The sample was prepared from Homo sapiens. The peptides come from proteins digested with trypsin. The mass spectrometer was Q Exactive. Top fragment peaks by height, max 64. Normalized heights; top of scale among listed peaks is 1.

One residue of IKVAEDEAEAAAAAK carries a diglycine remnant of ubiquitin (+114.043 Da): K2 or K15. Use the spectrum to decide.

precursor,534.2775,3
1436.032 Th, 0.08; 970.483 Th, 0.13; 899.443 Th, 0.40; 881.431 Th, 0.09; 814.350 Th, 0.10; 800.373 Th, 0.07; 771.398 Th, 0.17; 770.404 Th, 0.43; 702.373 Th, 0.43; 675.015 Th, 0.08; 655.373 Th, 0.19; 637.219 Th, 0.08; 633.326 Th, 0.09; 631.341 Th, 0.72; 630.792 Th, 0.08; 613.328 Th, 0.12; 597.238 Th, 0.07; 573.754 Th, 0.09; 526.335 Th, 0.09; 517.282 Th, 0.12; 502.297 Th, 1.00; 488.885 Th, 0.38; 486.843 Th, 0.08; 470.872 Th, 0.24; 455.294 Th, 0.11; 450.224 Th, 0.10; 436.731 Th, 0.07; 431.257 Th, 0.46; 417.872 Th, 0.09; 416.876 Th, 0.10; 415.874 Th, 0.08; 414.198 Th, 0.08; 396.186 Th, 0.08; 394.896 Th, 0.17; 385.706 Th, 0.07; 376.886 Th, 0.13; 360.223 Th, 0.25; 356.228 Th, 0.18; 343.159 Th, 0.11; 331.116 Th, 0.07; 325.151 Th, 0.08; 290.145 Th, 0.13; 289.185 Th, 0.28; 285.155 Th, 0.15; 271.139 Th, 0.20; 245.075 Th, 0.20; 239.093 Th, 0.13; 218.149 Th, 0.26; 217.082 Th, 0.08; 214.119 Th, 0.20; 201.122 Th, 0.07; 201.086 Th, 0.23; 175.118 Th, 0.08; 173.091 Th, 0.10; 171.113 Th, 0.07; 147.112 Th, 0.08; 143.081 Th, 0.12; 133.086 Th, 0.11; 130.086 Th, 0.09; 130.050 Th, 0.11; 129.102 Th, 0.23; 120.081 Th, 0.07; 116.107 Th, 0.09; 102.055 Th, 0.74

Localization to K2 is in line with y5 at 431.257, y6 at 502.297 and y7 at 631.341; localization to K15 is not. Modified at K2: IK[GG]VAEDEAEAAAAAK.

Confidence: confident, 99%
Labelled peaks: 102.055: immonium E | 129.102: y1-H2O | 130.086: y1-NH3 | 143.081: int AA | 147.112: y1 | 171.113: int VA | 173.091: int AE-CO | 201.086: int AE | 201.122: y2-NH3 | 214.119: int AAA | 217.082: int ED-CO | 218.149: y2 | 245.075: int ED | 285.155: int AAAA | 289.185: y3 | 343.159: int AEAA | 356.228: b2 | 360.223: y4 | 385.706: b6^2 | 431.257: y5 | 450.224: b7^2 | 455.294: b3 | 502.297: y6 | 526.335: b4 | 613.328: y7-H2O | 631.341: y7 | 655.373: b5 | 702.373: y8 | 770.404: b6 | 881.431: b7-H2O | 899.443: b7 | 970.483: b8